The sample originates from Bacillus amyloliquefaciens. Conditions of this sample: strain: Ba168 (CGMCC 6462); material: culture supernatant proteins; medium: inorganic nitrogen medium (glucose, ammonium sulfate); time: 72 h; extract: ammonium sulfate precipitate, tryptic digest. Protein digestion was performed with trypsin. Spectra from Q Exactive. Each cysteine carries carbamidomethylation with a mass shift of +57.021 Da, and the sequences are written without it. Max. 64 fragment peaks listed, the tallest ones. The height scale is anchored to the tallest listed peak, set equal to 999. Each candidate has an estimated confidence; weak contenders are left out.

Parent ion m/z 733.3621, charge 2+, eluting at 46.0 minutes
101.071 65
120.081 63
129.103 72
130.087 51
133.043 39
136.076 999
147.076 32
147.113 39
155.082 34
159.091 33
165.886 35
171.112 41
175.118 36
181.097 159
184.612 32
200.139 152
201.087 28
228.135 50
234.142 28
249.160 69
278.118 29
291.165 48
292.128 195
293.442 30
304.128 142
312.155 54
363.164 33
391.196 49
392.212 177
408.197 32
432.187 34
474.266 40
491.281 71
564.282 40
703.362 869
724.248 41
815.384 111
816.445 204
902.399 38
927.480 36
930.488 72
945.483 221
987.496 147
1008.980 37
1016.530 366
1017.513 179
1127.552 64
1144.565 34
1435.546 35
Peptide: GTYQAEIPDVTGSK (99%)
Calculated monoisotopic mass: 1464.7096 Da
Mass error: +0.0 ppm
Intensity explained: 71%
Backbone bonds with an ion: 10 of 13
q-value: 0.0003
Observed mass: 1464.710 Da
Peak identities:
101.07 → Q immonium
129.10 → y1-H2O+
130.09 → y1-NH3+
136.08 → Y immonium
147.11 → y1+
201.09 → int. AE
234.14 → y2+
291.17 → y3+
292.13 → int. YQ
304.13 → b3-H2O+
312.16 → int. PDV
363.16 → int. YQA
392.21 → y4+
432.19 → b4-H2O+
491.28 → y5+
564.28 → y11-NH3++
703.36 → y7+
816.45 → y8+
927.48 → y9-H2O+
945.48 → y9+
1016.53 → y10+
1127.55 → y11-NH3+
1144.57 → y11+